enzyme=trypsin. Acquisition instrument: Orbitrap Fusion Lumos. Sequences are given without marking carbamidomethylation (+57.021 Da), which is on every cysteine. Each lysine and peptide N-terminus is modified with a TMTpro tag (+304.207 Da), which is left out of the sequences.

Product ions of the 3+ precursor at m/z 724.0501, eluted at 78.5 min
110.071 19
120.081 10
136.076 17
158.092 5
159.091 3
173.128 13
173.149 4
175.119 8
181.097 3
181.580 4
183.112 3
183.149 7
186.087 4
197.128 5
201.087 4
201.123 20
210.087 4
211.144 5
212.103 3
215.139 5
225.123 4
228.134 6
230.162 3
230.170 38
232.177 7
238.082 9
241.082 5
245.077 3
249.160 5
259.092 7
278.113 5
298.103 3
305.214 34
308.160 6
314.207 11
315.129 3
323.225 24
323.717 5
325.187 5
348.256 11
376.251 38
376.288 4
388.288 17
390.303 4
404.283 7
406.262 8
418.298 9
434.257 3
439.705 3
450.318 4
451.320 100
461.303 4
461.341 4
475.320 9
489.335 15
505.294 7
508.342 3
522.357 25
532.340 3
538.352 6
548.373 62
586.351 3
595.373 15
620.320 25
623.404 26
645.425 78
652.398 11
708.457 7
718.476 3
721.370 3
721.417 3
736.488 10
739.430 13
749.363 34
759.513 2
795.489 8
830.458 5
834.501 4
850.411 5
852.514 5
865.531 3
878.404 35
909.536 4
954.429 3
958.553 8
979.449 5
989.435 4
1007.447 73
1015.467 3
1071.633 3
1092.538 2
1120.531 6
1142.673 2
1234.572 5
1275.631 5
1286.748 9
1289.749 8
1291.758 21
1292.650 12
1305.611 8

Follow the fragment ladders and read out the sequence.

The 3+ precursor ion, m/z 724.0501, has neutral mass 2169.128 Da.

For the y series, read from the C-terminus and start from water plus a proton (19.018):
y1 451.320: +432.302 = K(+304.21)
y2 522.357: +71.037 = A
y3 623.404: +101.047 = T
y4 736.488: +113.084 = L/I
y5 865.531: +129.043 = E
From the last y ion to the intact peptide (MH+): 1304.60 = a stretch of undetermined residues

Reading the b ions from the N-terminus, with a proton (1.007) as the start:
b1 376.251: +375.244 = A with the terminal +304.21
b2 505.294: +129.043 = E
b3 620.320: +115.026 = D
b4 749.363: +129.043 = E
b5 878.404: +129.041 = E
b6 1007.447: +129.043 = E
b7 1120.531: +113.084 = L/I
b8 1234.572: +114.041 = N
b9 1305.611: +71.039 = A

So the match is AEDEEEINAELTAK, and its mass works out to 2169.130 Da. Note that the steps do not separate L from I.

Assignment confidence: 0.99
Peak assignments:
305.214 tag ion
315.129 int(NAE)
348.256 a1+
376.251 b1+
451.320 y1+
505.294 b2+
522.357 y2+
620.320 b3+
623.404 y3+
718.476 y4-H2O+
721.370 a4+
736.488 y4+
749.363 b4+
850.411 a5+
865.531 y5+
878.404 b5+
979.449 a6+
989.435 b6-H2O+
1007.447 b6+
1092.538 a7+
1120.531 b7+
1234.572 b8+
1305.611 b9+
Probable second peptide in the scan: ALYSLGSK, charge 2, m/z 723.94; its peaks: b2+ 489.335, y2+ 538.352, y3+ 595.373, b3+ 652.398, y4+ 708.457, b4+ 739.430, y5+ 795.489, b5+ 852.514, b6+ 909.536, y6+ 958.553, y7+ 1071.633